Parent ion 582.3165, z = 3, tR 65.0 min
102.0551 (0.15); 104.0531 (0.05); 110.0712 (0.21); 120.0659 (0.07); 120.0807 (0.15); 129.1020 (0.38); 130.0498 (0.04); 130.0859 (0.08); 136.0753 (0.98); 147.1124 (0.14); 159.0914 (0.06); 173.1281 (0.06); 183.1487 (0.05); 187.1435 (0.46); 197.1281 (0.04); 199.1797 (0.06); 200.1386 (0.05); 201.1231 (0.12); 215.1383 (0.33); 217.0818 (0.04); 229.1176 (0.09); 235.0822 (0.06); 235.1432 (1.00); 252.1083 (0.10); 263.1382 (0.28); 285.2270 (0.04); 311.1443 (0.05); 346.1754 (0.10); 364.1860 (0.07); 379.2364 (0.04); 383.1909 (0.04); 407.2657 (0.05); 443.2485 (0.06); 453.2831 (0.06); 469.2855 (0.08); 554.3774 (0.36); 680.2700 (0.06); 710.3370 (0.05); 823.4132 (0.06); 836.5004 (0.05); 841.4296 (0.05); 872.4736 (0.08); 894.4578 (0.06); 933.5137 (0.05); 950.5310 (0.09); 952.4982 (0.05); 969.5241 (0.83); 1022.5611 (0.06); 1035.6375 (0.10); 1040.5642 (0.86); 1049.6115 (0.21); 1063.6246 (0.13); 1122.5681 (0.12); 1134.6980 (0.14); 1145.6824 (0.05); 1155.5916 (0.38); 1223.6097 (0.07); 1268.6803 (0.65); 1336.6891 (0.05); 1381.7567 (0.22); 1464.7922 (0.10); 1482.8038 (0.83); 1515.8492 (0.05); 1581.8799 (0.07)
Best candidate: YVTIIDAPGHRDFIK [0.99]
Precursor error: -1.8 ppm
Cleavages seen: 10 of 14
Protein: Elongation factor 1-alpha 1 (Eef1a1, P10126)
Residues: 86-100
Protein's organism: Mus musculus
Measured neutral mass: 1743.928 Da
Order not shown by the fragments: G9-D12, F13-I14
Identified fragments: y1 147.1124, y3 407.2657, y7 872.4736, y8 969.5241, y9 1040.5642, y10 1155.5916, y11 1268.6803, y12 1381.7567, y13 1482.8038, y14 1581.8799, b2 263.1382, b3 364.1860, y1-18 129.1020, y1-17 130.0859, y8-17 952.4982, y9-18 1022.5611, y13-18 1464.7922, b3-18 346.1754, a2 235.1432, internal VT-28 173.1281, internal TI-28 187.1435, internal TI-18 197.1281, internal VT 201.1231, internal TI 215.1383, internal ID 229.1176, internal TIID 443.2485, internal PGHRDF 710.3370, imm(H) 110.0712, imm(F) 120.0807, imm(Y) 136.0753

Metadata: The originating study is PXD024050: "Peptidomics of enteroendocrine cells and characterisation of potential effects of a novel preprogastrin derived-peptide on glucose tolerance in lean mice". Taxonomy: Mus musculus. These peptides were analyzed without prior protease digestion. Measured on Q Exactive.